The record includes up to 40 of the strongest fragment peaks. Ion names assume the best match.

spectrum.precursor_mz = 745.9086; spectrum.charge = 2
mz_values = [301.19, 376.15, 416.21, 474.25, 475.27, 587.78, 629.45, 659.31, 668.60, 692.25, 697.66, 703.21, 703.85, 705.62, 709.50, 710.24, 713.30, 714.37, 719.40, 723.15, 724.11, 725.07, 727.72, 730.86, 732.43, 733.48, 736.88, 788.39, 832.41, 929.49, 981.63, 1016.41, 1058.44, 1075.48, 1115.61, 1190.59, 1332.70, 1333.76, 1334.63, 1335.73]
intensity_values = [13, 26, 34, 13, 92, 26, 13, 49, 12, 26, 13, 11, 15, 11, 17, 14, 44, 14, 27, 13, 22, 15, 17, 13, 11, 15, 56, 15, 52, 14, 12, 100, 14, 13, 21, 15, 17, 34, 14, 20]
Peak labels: b7 (1016.41) | y2 (475.27) | p-H2O²⁺ (736.88) | y5 (832.41) | b4 (659.31) | b2 (416.21) | y1 (376.15) | b8 (1115.61) | y8 (1190.59) | b5 (788.39) | y6-H2O (929.49) | y7-NH3 (1058.44) | b1 (301.19) | y6²⁺ (474.25) | y7 (1075.48) | y4 (703.21)
Candidates, best first:
1) [+229.1629]-ADQDELDVK[+229.1629]: very high
Modified residues: a TMT 6/10/11-plex tag on the N-terminus and a TMT 6/10/11-plex tag on K9 | Precursor mass error: -0.2 ppm | Explained intensity: 55% | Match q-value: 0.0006 | Species: Paratrimastix pyriformis | Observed mass: 1489.803 Da

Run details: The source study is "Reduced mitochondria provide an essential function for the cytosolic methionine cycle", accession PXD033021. The sample was obtained from Paratrimastix pyriformis. Experimental condition: material: cells; tmt channels: differential centrifugation subcellular fractions (LOPIT). Proteins were cut into peptides with trypsin. Fragmentation: CID; instrument: Orbitrap Fusion. MS2 resolution: low (0.5 m/z tolerance).